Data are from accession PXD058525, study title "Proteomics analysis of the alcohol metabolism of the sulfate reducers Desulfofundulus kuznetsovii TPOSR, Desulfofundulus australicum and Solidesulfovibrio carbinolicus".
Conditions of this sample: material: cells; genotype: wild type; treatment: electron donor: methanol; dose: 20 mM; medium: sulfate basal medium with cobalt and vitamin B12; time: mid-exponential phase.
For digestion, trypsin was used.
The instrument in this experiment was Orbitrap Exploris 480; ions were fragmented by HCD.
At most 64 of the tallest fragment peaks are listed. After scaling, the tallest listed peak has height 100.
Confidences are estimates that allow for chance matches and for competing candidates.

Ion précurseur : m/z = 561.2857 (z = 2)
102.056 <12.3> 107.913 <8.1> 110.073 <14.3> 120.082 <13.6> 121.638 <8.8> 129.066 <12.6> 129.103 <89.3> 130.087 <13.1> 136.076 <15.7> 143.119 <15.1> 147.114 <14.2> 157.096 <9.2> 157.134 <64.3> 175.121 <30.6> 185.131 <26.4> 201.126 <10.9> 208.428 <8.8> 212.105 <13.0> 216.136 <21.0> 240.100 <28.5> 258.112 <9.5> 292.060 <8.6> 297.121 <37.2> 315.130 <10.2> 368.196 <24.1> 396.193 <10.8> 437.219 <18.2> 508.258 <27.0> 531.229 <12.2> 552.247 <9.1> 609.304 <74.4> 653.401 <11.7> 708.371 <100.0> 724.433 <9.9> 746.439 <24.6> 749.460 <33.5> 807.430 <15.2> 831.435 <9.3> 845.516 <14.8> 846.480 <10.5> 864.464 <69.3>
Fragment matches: y1 +R at 175.12, y3 +FD at 437.22, y4 +A at 508.26, y5 +T at 609.30, y6 +V at 708.37, y7 +V at 807.43, y8 +G at 864.46, b2 +EQ at 258.11, b3 +G at 315.13, b2-H2O at 240.10, b3-H2O at 297.12, b4-H2O at 396.19, a1 at 102.06, internal-VT at 201.13, F immonium at 120.08
Match: EQGVVTAFDR
ID confidence: 99%
PTMs: none; Elemental formula: C48H76N14O17; Error: +5.0 ppm; Explained intensity: 48%; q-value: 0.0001; Observed mass: 1120.557 Da